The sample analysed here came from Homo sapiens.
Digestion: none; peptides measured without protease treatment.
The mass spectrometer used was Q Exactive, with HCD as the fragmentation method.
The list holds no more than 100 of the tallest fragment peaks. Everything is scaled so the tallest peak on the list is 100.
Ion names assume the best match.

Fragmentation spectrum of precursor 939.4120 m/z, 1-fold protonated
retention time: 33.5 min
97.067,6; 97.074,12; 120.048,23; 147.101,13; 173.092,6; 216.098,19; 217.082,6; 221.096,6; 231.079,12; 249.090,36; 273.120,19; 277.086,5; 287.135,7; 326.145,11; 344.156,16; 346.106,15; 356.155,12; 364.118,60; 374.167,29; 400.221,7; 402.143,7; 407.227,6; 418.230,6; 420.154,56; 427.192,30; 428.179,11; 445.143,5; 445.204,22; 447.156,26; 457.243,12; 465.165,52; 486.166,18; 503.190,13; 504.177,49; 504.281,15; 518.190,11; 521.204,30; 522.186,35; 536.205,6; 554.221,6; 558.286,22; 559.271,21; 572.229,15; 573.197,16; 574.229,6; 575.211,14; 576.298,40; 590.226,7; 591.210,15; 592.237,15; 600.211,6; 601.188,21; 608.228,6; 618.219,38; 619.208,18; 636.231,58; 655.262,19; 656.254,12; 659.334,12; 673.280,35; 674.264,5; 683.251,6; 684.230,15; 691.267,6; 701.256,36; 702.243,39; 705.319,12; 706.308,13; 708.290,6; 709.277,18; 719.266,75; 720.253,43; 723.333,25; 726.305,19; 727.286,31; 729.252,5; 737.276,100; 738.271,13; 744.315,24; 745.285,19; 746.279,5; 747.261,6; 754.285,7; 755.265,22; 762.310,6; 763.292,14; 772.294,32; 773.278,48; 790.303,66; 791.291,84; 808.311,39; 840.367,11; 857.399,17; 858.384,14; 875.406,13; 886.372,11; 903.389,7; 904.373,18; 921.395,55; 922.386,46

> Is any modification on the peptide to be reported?
Yes, the following: oxidation on M3.

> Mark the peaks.
* 418.23 = y4
* 576.30 = y6 +TG
* 723.33 = y7 +M(ox)
* 217.08 = b2 +SE
* 364.12 = b3 +M(ox)
* 465.17 = b4 +T
* 522.19 = b5 +G
* 636.23 = b6 +N
* 737.28 = b7 +T
* 808.31 = b8 +A
* 400.22 = y4-H2O
* 457.24 = y5-H2O
* 558.29 = y6-H2O
* 559.27 = y6-NH3
* 659.33 = y7-CH4SO
* 705.32 = y7-H2O
* 706.31 = y7-NH3
* 447.16 = b4-H2O
* 504.18 = b5-H2O
* 572.23 = b6-CH4SO
* 618.22 = b6-H2O
* 619.21 = b6-NH3
* 673.28 = b7-CH4SO
* 719.27 = b7-H2O
* 720.25 = b7-NH3
* 744.32 = b8-CH4SO
* 790.30 = b8-H2O
* 791.29 = b8-NH3
* 709.28 = a7
* 875.41 = parent-CH4SO
* 921.40 = parent-H2O
* 922.39 = parent-NH3
* 173.09 = int TA
* 216.10 = int NT
* 221.10 = int M(ox)T-CO
* 231.08 = int M(ox)T-H2O
* 249.09 = int M(ox)T
* 273.12 = int TGN
* 277.09 = int EM(ox)
* 287.14 = int NTA
* 344.16 = int GNTA
* 374.17 = int TGNT
* 420.15 = int M(ox)TGN

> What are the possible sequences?
* SEM(ox)TGNTAL, 99%

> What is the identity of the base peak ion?
The identity of the m/z 737.276 peak is b7: the first 7 residues (SEMTGNT), charge 1+.